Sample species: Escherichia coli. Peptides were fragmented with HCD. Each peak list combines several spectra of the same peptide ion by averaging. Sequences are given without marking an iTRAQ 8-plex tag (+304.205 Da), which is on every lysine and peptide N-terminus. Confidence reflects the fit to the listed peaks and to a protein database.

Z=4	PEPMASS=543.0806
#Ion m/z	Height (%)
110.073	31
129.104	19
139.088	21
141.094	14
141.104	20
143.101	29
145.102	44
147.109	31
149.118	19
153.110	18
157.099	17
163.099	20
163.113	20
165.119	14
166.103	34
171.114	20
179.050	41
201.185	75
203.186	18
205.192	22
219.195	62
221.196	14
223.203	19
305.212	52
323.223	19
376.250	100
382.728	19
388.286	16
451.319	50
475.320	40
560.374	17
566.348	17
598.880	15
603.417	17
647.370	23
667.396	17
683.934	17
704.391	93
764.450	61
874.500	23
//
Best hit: AVGDGVAVKPTDK
Reliability: 0.99
Monoisotopic mass: 2168.2933 Da
Source protein: PTS system N-acetylglucosamine-specific EIICBA component (nagE, P09323)
Protein positions: 524-536
Organism: Escherichia coli
Residues the ladder does not order: G3-D4
Peak annotations:
cleaved tag: 305.212
b1: 376.250
y4++: 382.728
y1: 451.319
b2: 475.320
y2: 566.348
y5++: 598.880
int. AVK: 603.417
b4: 647.370
y3: 667.396
y7++: 683.934
b5: 704.391
y4: 764.450
b7: 874.500